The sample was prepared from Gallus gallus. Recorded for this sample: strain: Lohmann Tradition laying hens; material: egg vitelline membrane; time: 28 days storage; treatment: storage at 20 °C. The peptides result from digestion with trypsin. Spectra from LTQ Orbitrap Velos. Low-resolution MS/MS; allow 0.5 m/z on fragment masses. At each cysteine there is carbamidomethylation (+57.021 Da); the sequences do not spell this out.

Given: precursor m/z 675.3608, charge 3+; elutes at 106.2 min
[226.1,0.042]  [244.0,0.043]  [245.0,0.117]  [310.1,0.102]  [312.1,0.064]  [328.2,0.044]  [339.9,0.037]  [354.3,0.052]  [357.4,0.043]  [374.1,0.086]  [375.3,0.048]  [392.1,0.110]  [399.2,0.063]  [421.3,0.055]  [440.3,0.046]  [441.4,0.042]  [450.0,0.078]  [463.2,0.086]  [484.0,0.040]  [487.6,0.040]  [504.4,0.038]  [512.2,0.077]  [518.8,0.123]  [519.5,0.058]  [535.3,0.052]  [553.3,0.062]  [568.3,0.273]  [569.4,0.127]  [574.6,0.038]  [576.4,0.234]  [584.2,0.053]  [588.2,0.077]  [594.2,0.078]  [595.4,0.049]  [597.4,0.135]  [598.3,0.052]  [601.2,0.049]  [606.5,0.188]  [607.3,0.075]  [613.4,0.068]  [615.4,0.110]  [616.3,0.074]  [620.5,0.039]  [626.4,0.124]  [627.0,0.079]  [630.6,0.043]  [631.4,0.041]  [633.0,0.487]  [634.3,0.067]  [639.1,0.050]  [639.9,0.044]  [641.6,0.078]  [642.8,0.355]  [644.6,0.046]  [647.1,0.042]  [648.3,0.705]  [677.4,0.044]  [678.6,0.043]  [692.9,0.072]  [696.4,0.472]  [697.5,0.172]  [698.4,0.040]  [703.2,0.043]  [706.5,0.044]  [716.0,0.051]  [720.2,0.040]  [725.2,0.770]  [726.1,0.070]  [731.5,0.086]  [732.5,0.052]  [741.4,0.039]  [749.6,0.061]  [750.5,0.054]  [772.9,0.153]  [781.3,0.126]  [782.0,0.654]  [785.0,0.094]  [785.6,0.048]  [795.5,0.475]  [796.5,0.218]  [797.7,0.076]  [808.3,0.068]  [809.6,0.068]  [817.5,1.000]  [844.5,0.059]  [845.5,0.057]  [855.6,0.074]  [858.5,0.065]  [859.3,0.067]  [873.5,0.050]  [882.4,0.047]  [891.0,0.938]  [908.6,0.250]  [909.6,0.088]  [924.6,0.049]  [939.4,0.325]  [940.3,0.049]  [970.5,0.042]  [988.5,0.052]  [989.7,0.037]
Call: M(+15.99)PFALTPVDKLVQFM(+15.99)VR
Reliability: confident
Competing matches: none found
Precursor mass error: -1.4 ppm; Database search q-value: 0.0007
What each peak is: 245.0 is b2; 374.1 is b3-H2O; 392.1 is b3; 421.3 is y3; 463.2 is b4; 518.8 is y8^2; 568.3 is y4; 569.4 is y4 iso1; 576.4 is y9^2 or b5; 606.5 is b11-H2O^2; 615.4 is b11^2; 677.4 is b6; 696.4 is y5; 697.5 is y5 iso1; 725.2 is y12^2; 781.3 is y13^2; 795.5 is y6; 796.5 is y6 iso1; 817.5 is y14^2; 873.5 is b8; 891.0 is y15^2; 908.6 is y7; 909.6 is y7 iso1; 939.4 is y16^2; 988.5 is b9